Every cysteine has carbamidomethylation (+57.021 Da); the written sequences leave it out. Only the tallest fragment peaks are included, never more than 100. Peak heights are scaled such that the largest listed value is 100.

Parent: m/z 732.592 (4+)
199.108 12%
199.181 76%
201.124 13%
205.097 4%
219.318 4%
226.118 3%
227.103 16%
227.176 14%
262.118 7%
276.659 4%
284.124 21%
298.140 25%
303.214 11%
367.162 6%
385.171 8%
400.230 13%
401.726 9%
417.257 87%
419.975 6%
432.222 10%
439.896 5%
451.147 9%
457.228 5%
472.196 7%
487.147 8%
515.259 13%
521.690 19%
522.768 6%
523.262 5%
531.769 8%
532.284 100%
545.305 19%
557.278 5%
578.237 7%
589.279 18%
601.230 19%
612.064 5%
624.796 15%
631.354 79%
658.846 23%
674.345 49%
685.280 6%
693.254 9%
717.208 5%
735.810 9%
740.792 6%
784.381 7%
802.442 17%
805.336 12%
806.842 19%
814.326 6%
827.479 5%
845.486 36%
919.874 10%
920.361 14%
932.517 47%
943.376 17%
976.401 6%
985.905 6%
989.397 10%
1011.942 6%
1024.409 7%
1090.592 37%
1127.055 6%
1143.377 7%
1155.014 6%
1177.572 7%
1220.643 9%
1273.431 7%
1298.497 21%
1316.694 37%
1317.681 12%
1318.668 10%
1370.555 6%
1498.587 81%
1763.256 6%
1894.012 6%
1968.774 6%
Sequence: LIDDYGVEEEPAELPEGTSLTVDNKR with a calcium ion in place of two protons (+37.947 Da) (unlocalised)
Confidence: highly likely
From protein: Transcriptional activator protein Pur-alpha (PURA, Q00577)
Residues: 205-230
What each peak is: 199.108 int EP-CO, 199.181 a2+, 201.124 int SL, 227.103 int EP, 227.176 b2+, 284.124 int PEG, 298.140 int EPA, 303.214 y2+, 385.171 int PEGT, 400.230 y3-NH3+, 417.257 y3+, 515.259 y4-NH3+, 532.284 y4+, 631.354 y5+, 658.846 y12++, 814.326 b7+, 827.479 y7-H2O+, 845.486 y7+, 932.517 y8+, 943.376 b8+, 1090.592 y10+, 1127.055 y21-NH3++, 1298.497 b11+, 1316.694 y12+, 1498.587 b13+

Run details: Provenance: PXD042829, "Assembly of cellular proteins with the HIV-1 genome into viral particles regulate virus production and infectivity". Origin (species): Homo sapiens. The sample: strain: Jurkat Flp-In T-REx; material: GFP-trap immunoprecipitate from cell lysate. Digested with trypsin. Instrument | Q Exactive. Multiply charged fragments may be listed at their singly charged m/z, since the data were charge-deconvoluted.